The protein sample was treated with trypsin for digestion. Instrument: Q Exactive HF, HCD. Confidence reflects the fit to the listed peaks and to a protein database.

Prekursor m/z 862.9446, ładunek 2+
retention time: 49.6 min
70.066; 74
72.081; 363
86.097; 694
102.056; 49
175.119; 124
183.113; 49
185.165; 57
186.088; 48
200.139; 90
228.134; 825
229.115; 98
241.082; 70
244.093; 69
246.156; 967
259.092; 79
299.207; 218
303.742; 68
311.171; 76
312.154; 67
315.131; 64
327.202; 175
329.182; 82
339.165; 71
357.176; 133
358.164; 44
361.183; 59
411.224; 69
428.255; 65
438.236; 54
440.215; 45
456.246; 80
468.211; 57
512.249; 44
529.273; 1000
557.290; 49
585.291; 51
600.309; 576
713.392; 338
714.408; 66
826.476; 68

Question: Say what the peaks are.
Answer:
* 175.119 = y1
* 246.156 = y2
* 361.183 = y3
* 529.273 = y5
* 600.309 = y6
* 713.392 = y7
* 826.476 = y8
* 228.134 = b3
* 327.202 = b4
* 456.246 = b5
* 585.291 = b6
* 512.249 = y5-NH3
* 438.236 = b5-H2O
* 200.139 = a3
* 299.207 = a4
* 557.290 = a6
* 186.088 = int(GQ)
* 241.082 = int(EE-H2O)
* 259.092 = int(EE)
* 315.131 = int(EGQ)
* 70.066 = imm(P)
* 72.081 = imm(V)
* 86.097 = imm(L/I)
* 102.056 = imm(E)

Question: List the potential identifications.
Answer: GGLVEEEGQILAPADAR, firm, 99%

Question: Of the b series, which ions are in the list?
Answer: b3, b4, b5 and b6.

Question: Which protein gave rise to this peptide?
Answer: Diacylglycerol kinase (FTRO_0022230, A0A3F3H268), residues 133 to 149.

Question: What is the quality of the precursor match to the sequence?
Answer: Compared with the calculated m/z (862.9443), the error amounts to +0.3 ppm.